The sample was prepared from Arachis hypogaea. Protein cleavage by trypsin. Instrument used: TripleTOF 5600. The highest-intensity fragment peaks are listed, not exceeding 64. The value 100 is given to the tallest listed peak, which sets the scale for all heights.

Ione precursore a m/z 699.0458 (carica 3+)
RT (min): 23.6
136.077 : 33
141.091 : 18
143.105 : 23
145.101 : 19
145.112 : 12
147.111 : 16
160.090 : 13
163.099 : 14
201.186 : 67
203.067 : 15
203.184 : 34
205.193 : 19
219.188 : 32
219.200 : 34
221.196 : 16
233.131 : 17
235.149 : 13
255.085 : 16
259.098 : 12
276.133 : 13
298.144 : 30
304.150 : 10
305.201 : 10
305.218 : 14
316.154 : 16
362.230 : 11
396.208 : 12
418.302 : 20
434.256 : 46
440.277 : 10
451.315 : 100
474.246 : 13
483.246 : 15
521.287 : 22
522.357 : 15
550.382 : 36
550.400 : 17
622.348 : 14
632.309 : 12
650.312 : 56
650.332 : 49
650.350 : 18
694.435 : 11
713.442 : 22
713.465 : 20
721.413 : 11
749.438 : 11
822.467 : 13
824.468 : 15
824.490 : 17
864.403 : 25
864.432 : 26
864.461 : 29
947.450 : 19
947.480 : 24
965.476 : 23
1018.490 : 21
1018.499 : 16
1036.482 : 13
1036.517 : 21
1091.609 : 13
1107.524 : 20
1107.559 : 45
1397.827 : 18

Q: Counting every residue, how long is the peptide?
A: Number of residues: 13.

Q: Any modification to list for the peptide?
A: Yes, it carries an iTRAQ 8-plex tag on the N-terminus and an iTRAQ 8-plex tag on K13.

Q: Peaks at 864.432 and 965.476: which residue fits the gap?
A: The spacing of 101.044 matches threonine (T), whose residue mass is 101.048.

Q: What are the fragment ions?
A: 136.077 = immonium Y, 316.154 = internal SEV, 434.256 = b1, 451.315 = y1, 521.287 = b2, 550.382 = y2, 632.309 = b3-18, 650.332 = b3, 713.442 = y3, 824.490 = y4-17, 864.432 = b5, 947.450 = b6-18, 965.476 = b6, 1018.499 = b7-18, 1036.517 = b7, 1107.559 = b8

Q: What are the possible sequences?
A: [+304.2054]-ESEVDTAAFQYVK[+304.2054]
ID confidence: near certain

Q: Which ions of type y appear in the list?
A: y1, y2 and y3.